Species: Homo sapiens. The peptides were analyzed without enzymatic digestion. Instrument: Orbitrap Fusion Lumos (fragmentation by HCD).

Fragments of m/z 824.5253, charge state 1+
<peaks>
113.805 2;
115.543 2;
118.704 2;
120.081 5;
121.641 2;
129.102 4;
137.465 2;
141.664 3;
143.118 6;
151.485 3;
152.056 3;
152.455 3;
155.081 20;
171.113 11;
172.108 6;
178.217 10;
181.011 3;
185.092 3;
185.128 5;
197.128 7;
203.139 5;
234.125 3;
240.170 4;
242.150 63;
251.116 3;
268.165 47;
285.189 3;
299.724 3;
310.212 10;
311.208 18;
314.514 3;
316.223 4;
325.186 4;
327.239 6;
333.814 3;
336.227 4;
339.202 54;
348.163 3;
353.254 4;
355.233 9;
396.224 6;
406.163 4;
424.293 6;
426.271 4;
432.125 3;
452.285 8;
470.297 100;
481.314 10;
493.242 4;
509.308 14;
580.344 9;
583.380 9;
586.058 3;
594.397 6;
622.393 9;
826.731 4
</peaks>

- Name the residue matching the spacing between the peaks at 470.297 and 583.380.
  The gap equals 113.083 and corresponds to leucine or isoleucine (L/I), which has a residue mass of 113.084.

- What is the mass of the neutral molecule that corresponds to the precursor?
  From (m/z − 1.00728) × 1 we get 823.518 Da.

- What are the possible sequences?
  GLALPGLAL (prob. 95%)

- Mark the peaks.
    203.139 y2
  316.223 y3
  470.297 y5
  583.380 y6
  171.113 b2
  242.150 b3
  355.233 b4
  452.285 b5
  509.308 b6
  622.393 b7
  185.128 y2-H2O
  143.118 a2
  327.239 a4
  424.293 a5
  481.314 a6
  594.397 a7
  155.081 internal PG
  268.165 internal LPG
  339.202 internal ALPG

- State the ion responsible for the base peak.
  mz=470.297; ion=y5; description=the last 5 residues (PGLAL), charge 1+